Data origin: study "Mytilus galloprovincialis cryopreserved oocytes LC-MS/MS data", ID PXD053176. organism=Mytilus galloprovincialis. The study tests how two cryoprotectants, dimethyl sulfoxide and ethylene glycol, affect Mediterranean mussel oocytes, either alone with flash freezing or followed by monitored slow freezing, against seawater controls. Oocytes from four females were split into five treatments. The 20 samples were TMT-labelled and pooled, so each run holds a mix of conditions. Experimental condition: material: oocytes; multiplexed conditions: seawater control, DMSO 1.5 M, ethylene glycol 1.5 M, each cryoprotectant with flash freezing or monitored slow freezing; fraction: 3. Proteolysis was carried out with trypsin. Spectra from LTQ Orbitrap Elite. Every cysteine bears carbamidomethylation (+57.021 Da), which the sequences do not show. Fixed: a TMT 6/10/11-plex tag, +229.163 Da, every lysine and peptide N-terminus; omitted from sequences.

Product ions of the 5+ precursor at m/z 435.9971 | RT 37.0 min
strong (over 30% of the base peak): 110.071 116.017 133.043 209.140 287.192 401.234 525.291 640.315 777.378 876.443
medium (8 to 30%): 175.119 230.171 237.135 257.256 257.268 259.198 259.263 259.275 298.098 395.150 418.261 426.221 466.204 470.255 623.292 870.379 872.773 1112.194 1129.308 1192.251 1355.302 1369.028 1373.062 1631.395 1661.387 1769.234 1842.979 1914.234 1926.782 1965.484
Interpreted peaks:
y1 +R: 175.119
y3 +NH: 426.221
y4 +V: 525.291
y5 +D: 640.315
y6 +H: 777.378
y7 +V: 876.443
b1 +G: 287.192
b2 +N: 401.234
y5-NH3: 623.292
a1: 259.198
int HV-CO: 209.140
int HV: 237.135
int CH: 298.098
int PCH: 395.150
int HDVN: 466.204
immonium H: 110.071
immonium C(cam): 133.043
whole tag: 230.171
Interpretation: GNCNCAPCHVHDVNHR, very high
PTMs: only the fixed ones; Error: +0.9 ppm; Backbone bonds with an ion: 8 of 15; From protein: Tetraspanin-18 (MGAL_10B049600, A0A8B6H2G9); Position in protein: 293-308; Organism: Mytilus galloprovincialis; Specificity: one end was not made by the enzyme